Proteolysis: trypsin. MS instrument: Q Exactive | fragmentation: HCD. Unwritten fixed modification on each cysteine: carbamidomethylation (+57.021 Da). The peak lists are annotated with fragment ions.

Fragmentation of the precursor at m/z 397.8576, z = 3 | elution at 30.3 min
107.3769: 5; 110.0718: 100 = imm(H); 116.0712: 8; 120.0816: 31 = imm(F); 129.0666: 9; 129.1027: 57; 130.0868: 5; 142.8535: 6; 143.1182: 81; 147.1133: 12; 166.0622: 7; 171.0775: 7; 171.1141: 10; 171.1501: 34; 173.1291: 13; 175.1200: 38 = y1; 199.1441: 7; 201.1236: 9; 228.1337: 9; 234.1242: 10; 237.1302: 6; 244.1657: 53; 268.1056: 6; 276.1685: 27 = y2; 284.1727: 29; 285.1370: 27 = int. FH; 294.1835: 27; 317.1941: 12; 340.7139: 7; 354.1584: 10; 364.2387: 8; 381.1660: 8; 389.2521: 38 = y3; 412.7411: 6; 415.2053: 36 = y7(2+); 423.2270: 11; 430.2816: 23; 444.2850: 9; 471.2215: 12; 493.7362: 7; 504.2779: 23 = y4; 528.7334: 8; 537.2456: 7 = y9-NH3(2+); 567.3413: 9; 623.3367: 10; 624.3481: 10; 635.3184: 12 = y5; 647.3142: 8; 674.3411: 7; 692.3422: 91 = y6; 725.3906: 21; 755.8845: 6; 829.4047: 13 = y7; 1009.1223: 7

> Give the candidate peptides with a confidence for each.
TNFHGMDLTR
Reliability: high, 99%

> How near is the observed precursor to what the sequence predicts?
The calculated value is m/z 397.8574, and the resulting error is +0.6 ppm.

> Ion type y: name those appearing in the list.
y1, y2, y3, y4, y5, y6 and y7.

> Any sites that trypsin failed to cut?
No.